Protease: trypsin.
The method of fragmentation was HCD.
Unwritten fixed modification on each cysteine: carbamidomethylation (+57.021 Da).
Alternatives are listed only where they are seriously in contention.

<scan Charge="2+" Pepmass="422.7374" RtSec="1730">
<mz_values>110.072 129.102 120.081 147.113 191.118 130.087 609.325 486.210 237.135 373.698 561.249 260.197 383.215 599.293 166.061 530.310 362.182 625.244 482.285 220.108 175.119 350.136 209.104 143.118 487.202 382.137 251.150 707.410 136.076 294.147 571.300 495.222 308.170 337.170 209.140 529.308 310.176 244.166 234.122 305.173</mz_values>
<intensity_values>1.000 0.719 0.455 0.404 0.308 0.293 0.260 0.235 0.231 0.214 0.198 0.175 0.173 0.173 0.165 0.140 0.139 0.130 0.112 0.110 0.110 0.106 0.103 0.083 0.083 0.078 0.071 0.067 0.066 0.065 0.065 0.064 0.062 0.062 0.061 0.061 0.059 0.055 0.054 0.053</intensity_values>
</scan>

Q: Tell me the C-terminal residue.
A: Lysine, written K.

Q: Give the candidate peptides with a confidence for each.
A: HANYLVK
Assignment confidence: 98%

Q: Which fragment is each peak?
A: {"imm. H": 110.072, "y1-H2O": 129.102, "y1": 147.113, "y1-NH3": 130.087, "b4": 486.210, "b5": 599.293, "b2": 209.104, "y6": 707.410, "imm. Y": 136.076, "a5": 571.300, "y5-NH3^2": 310.176}

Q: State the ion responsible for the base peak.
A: Peak m/z 110.072 -> imm. H: the immonium ion of histidine.

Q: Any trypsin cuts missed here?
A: The peptide contains none.

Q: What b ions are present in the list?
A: b2, b4 and b5.

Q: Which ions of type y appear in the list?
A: y1 and y6.